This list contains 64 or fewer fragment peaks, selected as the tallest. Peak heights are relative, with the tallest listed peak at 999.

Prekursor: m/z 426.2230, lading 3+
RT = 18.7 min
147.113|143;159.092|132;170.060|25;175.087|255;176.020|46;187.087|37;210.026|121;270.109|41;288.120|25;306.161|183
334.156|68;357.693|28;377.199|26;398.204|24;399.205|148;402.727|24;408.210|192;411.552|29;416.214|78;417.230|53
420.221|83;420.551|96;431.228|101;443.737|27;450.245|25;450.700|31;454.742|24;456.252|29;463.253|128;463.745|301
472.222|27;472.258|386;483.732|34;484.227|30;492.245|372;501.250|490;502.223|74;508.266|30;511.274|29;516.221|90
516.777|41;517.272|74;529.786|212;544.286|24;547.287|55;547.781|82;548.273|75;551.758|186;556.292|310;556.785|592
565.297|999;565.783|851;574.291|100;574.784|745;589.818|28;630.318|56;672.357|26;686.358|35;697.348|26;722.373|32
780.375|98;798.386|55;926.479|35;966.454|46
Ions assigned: 147.113 [y(1) +K], 416.214 [y(4) +PGD], 686.358 [y(6) +NR], 472.258 [y(8)^2 +TR], 565.297 [y(9)^2 +W], 377.199 [y(9)^3], 334.156 [b(2) +FW], 431.228 [b(6)^2], 508.266 [b(8)^2 +PG], 565.783 [b(9)^2 +D], 398.204 [y(4)-H2O], 926.479 [y(8)-NH3], 463.253 [y(8)-H2O^2], 463.745 [y(8)-NH3^2], 556.292 [y(9)-H2O^2], 556.785 [y(9)-NH3^2], 306.161 [a(2)], 420.221 [prec-H2O^3], 420.551 [prec-NH3^3], 270.109 [internal PGD], 159.092 [immonium W]
Likeliest peptide: FWTRNRPGDK
Confidence in the match: firm
Chemical formula: C57H85N19O15; Theoretical neutral mass: 1275.6473 Da; Mass error: -0.1 ppm; Intensity explained: 52%; Bond coverage: 6 of 9; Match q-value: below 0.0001; Order taken from the database: T3-R4, N5-R6, P7-G8

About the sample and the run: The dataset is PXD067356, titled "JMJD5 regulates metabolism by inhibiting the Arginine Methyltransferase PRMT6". The study's record names Homo sapiens and Mus musculus. Protease for the digest: trypsin. Fragmentation by HCD; spectra measured on Orbitrap Fusion Lumos.